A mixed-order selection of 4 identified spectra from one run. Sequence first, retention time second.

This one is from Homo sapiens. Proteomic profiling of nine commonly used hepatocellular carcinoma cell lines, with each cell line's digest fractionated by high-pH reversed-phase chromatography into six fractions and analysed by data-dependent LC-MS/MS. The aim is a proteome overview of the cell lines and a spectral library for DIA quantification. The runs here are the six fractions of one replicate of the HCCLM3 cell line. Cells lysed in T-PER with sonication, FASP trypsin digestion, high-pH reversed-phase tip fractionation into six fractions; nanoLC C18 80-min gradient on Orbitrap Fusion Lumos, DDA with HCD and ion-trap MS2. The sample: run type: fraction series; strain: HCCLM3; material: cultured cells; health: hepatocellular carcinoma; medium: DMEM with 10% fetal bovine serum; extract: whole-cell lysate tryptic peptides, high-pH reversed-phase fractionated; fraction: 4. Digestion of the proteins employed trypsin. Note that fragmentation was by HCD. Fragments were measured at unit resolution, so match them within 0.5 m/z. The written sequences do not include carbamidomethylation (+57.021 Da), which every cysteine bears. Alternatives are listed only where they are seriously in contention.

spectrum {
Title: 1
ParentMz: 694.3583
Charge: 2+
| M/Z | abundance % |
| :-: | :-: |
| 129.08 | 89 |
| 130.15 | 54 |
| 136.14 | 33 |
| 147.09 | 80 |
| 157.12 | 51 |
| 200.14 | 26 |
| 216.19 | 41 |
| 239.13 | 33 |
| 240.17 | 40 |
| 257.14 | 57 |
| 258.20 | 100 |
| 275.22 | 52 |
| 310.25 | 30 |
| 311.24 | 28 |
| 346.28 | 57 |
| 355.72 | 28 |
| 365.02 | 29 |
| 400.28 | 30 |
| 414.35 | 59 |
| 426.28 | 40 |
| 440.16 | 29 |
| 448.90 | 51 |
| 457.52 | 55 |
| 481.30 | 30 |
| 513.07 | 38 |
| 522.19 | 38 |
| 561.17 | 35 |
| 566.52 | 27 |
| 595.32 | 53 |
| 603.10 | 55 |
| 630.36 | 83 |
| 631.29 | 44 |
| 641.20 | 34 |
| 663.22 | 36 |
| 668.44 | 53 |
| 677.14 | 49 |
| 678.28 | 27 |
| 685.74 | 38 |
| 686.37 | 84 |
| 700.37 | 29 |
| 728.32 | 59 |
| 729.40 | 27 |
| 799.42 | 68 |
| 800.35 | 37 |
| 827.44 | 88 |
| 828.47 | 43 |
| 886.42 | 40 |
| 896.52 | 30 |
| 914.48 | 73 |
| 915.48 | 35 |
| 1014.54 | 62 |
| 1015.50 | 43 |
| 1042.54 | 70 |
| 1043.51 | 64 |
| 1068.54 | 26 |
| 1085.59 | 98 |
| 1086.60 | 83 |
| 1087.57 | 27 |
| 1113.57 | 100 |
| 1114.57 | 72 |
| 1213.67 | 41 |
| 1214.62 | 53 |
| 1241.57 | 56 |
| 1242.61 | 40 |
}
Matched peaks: 147.09 (y1 +K), 275.22 (y2 +Q), 346.28 (y3 +A), 561.17 (y5 +SQ), 311.24 (b3 +RPG), 481.30 (b5 +VA), 728.32 (b7 +CS), 827.44 (b8 +V), 914.48 (b9 +S), 1042.54 (b10 +Q), 1113.57 (b11 +A), 1241.57 (b12 +Q), 257.14 (y2-H2O), 355.72 (b7-H2O++), 700.37 (a7), 129.08 (a1 or y1-H2O), 365.02 (b7++ or y7-H2O++), 685.74 (p-H2O++), 828.47 (b8 M+1), 915.48 (b9 M+1), 1114.57 (b11 M+1), 1242.61 (b12 M+1)
Proposed peptide: RPGVACSVSQAQK (0.99)
RT: 15.0 min

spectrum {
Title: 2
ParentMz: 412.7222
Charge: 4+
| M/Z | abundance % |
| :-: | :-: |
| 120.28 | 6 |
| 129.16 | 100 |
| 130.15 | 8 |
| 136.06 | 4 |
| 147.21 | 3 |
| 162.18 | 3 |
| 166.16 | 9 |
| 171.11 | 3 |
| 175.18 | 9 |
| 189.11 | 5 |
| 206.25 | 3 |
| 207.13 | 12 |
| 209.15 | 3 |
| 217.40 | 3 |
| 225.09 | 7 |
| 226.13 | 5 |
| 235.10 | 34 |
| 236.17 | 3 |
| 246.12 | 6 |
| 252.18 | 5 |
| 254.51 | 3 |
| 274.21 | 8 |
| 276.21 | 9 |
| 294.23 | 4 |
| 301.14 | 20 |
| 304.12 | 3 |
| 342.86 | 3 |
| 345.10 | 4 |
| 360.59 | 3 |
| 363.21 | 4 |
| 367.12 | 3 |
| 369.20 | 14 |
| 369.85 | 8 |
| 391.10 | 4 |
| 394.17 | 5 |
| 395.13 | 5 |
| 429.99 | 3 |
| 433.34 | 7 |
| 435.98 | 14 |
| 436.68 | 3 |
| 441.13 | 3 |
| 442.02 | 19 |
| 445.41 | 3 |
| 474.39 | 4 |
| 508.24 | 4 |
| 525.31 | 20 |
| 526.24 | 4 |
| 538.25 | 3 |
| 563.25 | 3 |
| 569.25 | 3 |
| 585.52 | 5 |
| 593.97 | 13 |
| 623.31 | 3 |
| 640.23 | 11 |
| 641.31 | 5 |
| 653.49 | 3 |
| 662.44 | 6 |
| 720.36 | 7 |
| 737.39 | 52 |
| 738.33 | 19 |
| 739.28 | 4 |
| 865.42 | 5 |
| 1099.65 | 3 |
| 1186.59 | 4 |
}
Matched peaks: 175.18 (y1 +R), 274.21 (y2 +V), 206.25 (y3++ +H), 525.31 (y4 +N), 640.23 (y5 +D), 737.39 (y6 +P), 369.20 (y6++), 865.42 (y7 +K), 433.34 (y7++), 1099.65 (y9 +SF), 1186.59 (y10 +S), 593.97 (y10++), 662.44 (y11++ +H), 442.02 (y11+++), 508.24 (y4-NH3), 623.31 (y5-NH3), 720.36 (y6-NH3), 435.98 (y11-H2O+++), 526.24 (y4 M+1), 641.31 (y5 M+1), 738.33 (y6 M+1)
Proposed peptide: VKPHSSFKPDNHVR (0.99)
RT: 11.5 min

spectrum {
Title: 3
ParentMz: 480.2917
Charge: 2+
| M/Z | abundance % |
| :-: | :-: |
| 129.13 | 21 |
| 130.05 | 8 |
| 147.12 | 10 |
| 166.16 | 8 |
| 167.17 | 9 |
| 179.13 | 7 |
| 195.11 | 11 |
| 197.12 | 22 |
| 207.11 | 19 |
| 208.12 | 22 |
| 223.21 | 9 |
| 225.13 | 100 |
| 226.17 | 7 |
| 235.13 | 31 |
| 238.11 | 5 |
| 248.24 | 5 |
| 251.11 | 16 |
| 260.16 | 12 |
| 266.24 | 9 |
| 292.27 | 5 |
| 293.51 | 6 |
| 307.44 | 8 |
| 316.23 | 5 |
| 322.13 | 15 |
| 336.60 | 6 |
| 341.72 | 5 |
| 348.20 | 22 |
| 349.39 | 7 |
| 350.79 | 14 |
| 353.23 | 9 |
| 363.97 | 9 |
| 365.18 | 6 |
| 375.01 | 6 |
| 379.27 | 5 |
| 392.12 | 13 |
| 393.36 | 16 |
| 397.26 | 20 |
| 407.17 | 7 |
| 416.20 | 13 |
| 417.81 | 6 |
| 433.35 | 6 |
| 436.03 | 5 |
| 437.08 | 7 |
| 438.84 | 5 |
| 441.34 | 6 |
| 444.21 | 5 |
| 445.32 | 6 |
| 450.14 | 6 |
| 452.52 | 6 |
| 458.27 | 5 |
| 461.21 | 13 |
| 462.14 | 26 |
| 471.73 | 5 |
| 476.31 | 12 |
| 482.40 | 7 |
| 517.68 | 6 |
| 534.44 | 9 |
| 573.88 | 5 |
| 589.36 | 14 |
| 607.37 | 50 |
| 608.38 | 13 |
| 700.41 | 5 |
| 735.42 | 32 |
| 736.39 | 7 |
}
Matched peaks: 147.12 (y1 +K), 260.16 (y2 +L), 397.26 (y3 +H), 607.37 (y5 +PL), 735.42 (y6 +K), 225.13 (b2 +SH), 353.23 (b3 +K), 450.14 (b4 +P), 700.41 (b6 +LH), 350.79 (b6++), 129.13 (y1-H2O), 379.27 (y3-H2O), 207.11 (b2-H2O), 197.12 (a2), 608.38 (y5 M+1), 736.39 (y6 M+1)
Proposed peptide: SHKPLHLK (0.99)
RT: 9.2 min

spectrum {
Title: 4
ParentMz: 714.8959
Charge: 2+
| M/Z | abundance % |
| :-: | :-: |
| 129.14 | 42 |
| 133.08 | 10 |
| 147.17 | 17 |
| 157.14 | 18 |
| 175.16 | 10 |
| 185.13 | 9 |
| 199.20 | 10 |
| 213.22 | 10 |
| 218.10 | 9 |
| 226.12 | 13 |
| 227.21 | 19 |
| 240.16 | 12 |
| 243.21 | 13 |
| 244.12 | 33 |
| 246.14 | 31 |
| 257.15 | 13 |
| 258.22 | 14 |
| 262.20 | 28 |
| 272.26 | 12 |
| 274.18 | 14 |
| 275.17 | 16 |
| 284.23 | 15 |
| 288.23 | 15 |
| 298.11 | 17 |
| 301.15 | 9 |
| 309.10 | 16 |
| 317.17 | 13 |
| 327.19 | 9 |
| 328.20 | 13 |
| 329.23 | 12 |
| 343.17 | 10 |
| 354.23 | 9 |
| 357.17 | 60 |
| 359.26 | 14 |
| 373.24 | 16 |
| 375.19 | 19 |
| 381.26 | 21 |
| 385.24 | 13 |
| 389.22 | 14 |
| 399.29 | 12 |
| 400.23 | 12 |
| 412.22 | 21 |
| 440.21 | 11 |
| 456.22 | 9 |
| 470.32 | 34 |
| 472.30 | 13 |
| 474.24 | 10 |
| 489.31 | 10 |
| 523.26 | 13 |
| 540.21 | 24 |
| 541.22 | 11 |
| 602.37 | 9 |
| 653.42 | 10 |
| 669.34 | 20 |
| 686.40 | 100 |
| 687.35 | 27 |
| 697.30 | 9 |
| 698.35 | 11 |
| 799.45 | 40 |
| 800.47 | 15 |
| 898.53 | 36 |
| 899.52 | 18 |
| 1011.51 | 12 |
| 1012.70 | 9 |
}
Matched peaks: 147.17 (y1 +K), 275.17 (y2 +K), 389.22 (y3 +N), 686.40 (y6 +PAE), 799.45 (y7 +L), 898.53 (y8 +V), 1011.51 (y9 +I), 157.14 (b2 +GV), 669.34 (y6-NH3), 240.16 (b3-H2O), 129.14 (a2), 602.37 (a6), 258.22 (b3 or y2-NH3), 687.35 (y6 M+1), 800.47 (y7 M+1), 899.52 (y8 M+1), 1012.70 (y9 M+1)
Proposed peptide: GVTCIVLPAENKK (0.99)
RT: 37.4 min